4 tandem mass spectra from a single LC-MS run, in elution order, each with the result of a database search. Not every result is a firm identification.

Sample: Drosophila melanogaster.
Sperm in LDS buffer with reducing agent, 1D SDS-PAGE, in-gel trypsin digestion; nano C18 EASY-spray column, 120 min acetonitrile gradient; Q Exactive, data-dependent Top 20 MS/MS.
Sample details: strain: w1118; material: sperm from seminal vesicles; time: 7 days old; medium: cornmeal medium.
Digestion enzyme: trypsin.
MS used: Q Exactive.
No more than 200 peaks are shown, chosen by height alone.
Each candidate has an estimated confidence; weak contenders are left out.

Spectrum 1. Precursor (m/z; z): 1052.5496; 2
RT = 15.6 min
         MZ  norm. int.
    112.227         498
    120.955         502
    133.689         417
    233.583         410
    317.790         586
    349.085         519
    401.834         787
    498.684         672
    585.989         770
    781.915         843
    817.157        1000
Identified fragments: none made
Rank 1: unknown
Neutral mass: 2103.085 Da

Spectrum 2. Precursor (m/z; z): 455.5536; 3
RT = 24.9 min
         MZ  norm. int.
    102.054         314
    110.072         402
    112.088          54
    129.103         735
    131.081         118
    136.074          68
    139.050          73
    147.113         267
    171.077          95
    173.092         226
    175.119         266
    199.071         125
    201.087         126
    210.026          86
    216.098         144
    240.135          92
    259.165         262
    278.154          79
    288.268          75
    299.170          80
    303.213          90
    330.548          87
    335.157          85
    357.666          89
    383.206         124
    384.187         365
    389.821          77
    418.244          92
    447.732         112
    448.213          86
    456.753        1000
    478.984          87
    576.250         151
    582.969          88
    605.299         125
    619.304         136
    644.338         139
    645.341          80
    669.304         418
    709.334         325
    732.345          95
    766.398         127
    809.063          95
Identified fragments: none made
Rank 1: unassigned
Neutral mass: 1363.639 Da

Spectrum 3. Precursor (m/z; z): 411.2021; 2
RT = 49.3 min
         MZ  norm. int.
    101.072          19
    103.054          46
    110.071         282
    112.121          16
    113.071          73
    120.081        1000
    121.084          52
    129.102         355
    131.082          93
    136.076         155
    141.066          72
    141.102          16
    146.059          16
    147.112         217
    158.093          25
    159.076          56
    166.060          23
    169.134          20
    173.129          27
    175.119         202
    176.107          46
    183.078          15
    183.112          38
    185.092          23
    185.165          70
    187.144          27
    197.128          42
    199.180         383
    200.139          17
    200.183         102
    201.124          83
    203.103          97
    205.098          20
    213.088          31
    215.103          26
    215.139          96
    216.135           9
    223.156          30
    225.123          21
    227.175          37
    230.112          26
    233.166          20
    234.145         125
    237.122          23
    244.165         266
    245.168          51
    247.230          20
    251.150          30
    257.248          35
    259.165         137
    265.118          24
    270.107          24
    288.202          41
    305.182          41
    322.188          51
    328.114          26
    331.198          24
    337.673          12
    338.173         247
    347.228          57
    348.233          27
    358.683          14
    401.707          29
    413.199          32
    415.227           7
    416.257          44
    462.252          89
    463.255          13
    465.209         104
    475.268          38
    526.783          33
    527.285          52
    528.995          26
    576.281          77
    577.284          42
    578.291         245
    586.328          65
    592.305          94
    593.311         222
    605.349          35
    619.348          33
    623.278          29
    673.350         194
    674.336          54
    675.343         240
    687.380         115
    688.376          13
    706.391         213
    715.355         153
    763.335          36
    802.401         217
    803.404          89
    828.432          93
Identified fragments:
| m/z | ion |
|---|---|
| 147.112 | y1 |
| 244.165 | y2 |
| 331.198 | y3 |
| 159.076 | b2 |
| 230.112 | b3 |
| 129.102 | y1-H2O |
| 358.683 | y8-H2O++ |
| 141.066 | b2-H2O |
| 131.082 | a2 |
| 245.168 | y2 isotope |
Rank 1: SAASSSSPK (40%)
Neutral mass: 820.390 Da

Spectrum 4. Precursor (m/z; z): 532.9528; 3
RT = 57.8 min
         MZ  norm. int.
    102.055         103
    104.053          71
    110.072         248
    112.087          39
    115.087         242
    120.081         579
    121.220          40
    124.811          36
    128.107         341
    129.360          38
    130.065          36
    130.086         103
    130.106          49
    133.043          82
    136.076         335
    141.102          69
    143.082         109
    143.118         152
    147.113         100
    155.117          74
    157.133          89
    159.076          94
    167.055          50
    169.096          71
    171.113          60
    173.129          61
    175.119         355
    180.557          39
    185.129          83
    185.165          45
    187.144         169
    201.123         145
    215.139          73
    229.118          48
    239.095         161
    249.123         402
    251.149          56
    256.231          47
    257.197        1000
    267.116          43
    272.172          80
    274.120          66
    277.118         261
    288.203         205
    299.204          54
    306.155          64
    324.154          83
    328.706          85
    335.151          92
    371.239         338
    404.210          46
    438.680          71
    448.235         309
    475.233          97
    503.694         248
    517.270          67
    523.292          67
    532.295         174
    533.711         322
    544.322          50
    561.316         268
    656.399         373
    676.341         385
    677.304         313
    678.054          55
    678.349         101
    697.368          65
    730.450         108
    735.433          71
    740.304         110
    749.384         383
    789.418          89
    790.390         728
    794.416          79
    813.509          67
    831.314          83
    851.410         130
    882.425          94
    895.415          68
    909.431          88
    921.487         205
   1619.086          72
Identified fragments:
| m/z | ion |
|---|---|
| 175.119 | y1 |
| 335.151 | y2 |
| 448.235 | y3 |
| 561.316 | y4 |
| 676.341 | y5 |
| 789.418 | y6 |
| 921.487 | b9 |
| 697.368 | y12-H2O++ |
| 169.096 | b2-NH3 |
| 102.055 | imm(E) |
| 112.087 | imm(R-NH3) |
| 133.043 | imm(C(cam)) |
Rank 1: GKPPETPTLDIIC(cam)R (90%)
PTMs: carbamidomethylation on C13
Calculated mass: 1595.8341 Da
Precursor error: +1.5 ppm
Bonds covered: 6 of 13
Neutral mass: 1595.837 Da